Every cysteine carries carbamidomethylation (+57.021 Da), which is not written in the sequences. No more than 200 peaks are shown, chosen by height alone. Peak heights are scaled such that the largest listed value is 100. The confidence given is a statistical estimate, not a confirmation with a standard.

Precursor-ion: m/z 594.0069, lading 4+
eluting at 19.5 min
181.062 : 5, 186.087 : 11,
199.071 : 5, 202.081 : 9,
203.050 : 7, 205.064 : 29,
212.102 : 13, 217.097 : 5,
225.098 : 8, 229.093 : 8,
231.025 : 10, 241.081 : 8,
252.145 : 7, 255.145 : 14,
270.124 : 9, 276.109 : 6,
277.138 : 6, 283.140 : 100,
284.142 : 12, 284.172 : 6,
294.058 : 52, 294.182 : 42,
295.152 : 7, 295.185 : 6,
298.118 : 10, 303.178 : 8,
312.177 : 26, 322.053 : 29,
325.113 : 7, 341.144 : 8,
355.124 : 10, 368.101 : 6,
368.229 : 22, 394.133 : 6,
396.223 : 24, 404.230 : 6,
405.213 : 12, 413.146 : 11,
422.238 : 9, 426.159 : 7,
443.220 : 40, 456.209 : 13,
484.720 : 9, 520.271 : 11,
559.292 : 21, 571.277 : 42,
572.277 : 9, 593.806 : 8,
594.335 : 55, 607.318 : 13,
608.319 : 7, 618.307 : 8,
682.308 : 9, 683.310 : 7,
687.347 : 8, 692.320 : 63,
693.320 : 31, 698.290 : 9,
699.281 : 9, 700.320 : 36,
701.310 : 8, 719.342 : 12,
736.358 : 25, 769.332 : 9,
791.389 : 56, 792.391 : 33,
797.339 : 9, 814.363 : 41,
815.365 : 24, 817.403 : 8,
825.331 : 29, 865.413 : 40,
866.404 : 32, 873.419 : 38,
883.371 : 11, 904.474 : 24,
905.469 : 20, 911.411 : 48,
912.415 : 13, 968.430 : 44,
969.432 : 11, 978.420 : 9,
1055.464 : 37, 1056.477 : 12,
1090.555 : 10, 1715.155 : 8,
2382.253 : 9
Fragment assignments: internal AGG = 186.087, y2-17 = 295.152, y2 = 312.177, internal PNE = 341.144, y3 = 443.220, y7^2+ = 456.209, y8^2+ = 484.720, y4 = 571.277, y4 isotope = 572.277, y5-18 = 682.308, y5-18 isotope = 683.310, y5 = 700.320, y6-17 = 797.339, y6 = 814.363, y6 isotope = 815.365, y7 = 911.411, y7 isotope = 912.415, y8 = 968.430, y8 isotope = 969.432, y9 = 1055.464
Likeliest peptide: SSNNASSHSNAGGFSGPNEQMHR
Reliability: 0.90
Modifications: none | Chemical formula: C93H141N35O37S | Precursor mass error: +1.5 ppm | Matched intensity: 27% | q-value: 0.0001 | Neutral mass: 2371.998 Da | Stretches of unproven order: S1-F14, H22-R23

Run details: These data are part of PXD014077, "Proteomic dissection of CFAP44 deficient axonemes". Sample: Leishmania mexicana MHOM/GT/2001/U1103. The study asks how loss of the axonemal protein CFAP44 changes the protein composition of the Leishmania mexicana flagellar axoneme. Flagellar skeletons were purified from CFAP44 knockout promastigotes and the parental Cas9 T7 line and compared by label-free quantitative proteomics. The sample: strain: MHOM/GT/2001/U1103 Cas9 T7; material: flagellar skeletons (axonemes) of promastigotes; genotype: parental (Cas9 T7); extract: detergent- and salt-insoluble flagellar skeleton fraction. The proteins underwent trypsin digestion. Acquired on Q Exactive with HCD.